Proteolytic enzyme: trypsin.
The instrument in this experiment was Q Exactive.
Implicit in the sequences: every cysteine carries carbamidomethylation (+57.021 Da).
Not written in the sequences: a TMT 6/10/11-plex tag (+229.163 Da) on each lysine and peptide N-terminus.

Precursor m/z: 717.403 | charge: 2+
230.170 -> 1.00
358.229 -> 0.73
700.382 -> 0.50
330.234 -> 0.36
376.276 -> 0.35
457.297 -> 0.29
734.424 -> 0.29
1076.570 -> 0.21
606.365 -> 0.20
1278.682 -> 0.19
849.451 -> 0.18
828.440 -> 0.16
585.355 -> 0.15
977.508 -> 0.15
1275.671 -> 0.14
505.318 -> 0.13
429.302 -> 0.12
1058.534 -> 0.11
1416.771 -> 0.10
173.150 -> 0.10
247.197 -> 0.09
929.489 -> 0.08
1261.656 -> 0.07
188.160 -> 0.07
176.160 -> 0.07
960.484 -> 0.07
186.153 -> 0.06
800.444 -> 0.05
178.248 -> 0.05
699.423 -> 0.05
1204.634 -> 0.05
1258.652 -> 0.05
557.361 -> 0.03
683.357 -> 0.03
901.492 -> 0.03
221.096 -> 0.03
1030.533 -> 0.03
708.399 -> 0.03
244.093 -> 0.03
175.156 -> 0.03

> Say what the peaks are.
intact tag at 230.170, b1 at 358.229, b4 at 700.382, a1 at 330.234, y1 at 376.276, b2 at 457.297, y4 at 734.424, y7 at 1076.570, y3 at 606.365, y5 at 849.451, b5 at 828.440, b3 at 585.355, y6 at 977.508, y2 at 505.318, a2 at 429.302, b7 at 1058.534, b6 at 929.489, y6-NH3 at 960.484, a5 at 800.444, a3 at 557.361, b4-NH3 at 683.357, a6 at 901.492, a7 at 1030.533, precursor-H2O 2+ at 708.399, QD internal at 244.093

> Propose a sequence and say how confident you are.
QVQDQTEK
Assignment confidence: very high, 99%

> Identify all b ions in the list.
b1, b2, b3, b4, b5, b6 and b7.

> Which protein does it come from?
Prothrombin (F2, P00735, Bos taurus), residues 349 to 356.

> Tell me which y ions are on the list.
y1, y2, y3, y4, y5, y6 and y7.

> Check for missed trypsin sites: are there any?
Zero missed sites.